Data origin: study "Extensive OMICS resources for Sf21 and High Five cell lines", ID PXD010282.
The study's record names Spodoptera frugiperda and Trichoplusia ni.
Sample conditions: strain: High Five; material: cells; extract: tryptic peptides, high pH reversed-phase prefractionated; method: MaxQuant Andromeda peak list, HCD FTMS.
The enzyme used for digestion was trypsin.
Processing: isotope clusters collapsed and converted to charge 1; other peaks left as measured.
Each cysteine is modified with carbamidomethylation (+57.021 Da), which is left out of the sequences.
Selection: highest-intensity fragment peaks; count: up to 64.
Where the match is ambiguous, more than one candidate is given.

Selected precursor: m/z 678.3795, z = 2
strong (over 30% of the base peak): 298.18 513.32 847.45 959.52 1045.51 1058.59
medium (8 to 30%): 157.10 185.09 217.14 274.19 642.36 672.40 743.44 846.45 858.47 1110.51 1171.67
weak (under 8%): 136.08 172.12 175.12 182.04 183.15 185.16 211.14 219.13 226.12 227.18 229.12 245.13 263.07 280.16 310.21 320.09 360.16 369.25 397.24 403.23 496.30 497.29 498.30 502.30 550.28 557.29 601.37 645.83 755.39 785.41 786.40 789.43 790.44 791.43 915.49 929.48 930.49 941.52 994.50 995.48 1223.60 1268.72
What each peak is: 175.12 y1 +R, 274.19 y2 +V, 403.23 y3 +E, 502.30 y4 +V, 601.37 y5 +V, 672.40 y6 +A, 743.44 y7 +A, 858.47 y8 +D, 959.52 y9 +T, 1058.59 y10 +V, 1171.67 y11 +L, 1268.72 y12 +P, 185.09 b2 +SP, 298.18 b3 +L, 397.24 b4 +V, 498.30 b5 +T, 755.39 b8 +DAA, 280.16 b3-18, 157.10 a2, 369.25 a4, 183.15 internal PL-28, 211.14 internal PL, 229.12 internal VE, 310.21 internal PLV
Best hit: SPLVTDAAVVEVR
Est. probability: 99%
Modifications: none
Molecular formula: C59H102N16O20
Mass error: -0.9 ppm
Explained intensity: 60%